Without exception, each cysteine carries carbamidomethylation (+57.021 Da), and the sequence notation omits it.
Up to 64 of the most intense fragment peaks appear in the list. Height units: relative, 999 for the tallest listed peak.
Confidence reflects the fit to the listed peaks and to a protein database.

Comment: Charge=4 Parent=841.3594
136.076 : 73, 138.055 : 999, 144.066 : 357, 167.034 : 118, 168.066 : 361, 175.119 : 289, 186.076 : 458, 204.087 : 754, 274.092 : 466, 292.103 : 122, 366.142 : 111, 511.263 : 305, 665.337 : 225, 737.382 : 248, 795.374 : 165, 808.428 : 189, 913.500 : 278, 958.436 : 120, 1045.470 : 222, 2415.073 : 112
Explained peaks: -
Putative IDs: unassigned
Neutral mass: 3361.408 Da

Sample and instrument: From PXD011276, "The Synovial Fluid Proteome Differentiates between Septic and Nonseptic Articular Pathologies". Origin (species): Equus caballus. Proteolysis was carried out with trypsin. Acquired on Q Exactive.